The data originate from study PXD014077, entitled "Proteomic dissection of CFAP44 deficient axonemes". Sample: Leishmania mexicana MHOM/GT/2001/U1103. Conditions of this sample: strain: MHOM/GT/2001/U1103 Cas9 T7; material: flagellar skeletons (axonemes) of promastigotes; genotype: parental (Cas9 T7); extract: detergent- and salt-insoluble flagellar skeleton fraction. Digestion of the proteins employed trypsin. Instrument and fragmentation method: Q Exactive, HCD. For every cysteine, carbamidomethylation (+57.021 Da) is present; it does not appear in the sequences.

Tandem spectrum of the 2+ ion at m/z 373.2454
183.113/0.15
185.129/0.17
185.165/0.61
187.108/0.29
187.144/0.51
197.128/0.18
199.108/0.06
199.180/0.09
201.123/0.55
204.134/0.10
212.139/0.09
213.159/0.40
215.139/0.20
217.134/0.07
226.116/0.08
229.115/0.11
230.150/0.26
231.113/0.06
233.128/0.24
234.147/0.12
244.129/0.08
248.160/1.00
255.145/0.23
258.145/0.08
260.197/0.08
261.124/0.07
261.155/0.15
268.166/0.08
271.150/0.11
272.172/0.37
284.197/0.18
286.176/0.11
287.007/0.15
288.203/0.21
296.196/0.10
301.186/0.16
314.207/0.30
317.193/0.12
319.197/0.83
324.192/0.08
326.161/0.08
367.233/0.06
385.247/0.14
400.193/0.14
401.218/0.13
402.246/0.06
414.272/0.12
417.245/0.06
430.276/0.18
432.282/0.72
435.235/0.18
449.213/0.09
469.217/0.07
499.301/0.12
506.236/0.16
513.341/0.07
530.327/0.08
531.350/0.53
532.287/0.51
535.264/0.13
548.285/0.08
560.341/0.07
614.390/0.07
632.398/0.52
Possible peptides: {"LTVLATK": 0.98}
Modifications: none
Formula: C34H64N8O10
Calculated mass: 744.4745 Da
Explained intensity: 60%
Protein match: Calpain-like cysteine peptidase (LMXM_31_2010, E9B2Y1)
Location: 246-252
Taxon: Leishmania mexicana
Observed mass: 744.476 Da
Order not fixed by the main ion series: T6-K7
Matched peaks:
183.113,int(TV-H2O)
185.129,int(LA)
185.165,int(VL-CO)
187.144,a2
197.128,b2-H2O
201.123,int(TV)
213.159,int(VL)
215.139,b2
230.150,y2-H2O
248.160,y2
268.166,int(LAT-H2O)
284.197,int(VLA)
286.176,int(LAT)
296.196,b3-H2O
301.186,y3-H2O
314.207,b3
319.197,y3
385.247,int(TVLA)
414.272,y4-H2O
432.282,y4
513.341,y5-H2O
531.350,y5
614.390,y6-H2O
632.398,y6